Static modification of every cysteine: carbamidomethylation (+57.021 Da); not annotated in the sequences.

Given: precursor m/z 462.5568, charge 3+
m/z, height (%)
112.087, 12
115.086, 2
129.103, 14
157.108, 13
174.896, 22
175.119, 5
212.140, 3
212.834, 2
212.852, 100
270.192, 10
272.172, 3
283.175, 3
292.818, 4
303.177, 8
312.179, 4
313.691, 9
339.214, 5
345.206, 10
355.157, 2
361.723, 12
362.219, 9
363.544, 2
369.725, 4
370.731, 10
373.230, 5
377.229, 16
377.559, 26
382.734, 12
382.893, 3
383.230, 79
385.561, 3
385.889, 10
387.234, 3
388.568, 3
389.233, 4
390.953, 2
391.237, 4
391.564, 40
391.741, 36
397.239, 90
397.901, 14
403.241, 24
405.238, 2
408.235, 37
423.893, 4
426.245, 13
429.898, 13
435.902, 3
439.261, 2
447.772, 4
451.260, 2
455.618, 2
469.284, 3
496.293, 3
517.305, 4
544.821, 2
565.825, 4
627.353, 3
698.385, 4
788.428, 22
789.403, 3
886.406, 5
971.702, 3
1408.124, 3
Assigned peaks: 112.087 (imm(R-17)), 157.108 (y1-18), 175.119 (y1), 270.192 (b2), 272.172 (y2), 339.214 (b3-98), 382.734 (y6-18(2+)), 383.230 (y6-17(2+)), 391.741 (y6(2+)), 426.245 (y7-98(2+)), 429.898 (prec-98(3+))
Match: RLS[Phospho]S[Phospho]PRTRPR - moderate; or RLSS[Phospho]PRT[Phospho]RPR - very low
The fragments leave the site open.
Species: Homo sapiens

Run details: The sample comes from Homo sapiens. The sample: health: multiple myeloma; strain: AMO-1; extract: phosphopeptide enrichment (Fe3+-IMAC). The peptides come from proteins digested with trypsin. Which instrument and fragmentation? Q Exactive Plus and HCD.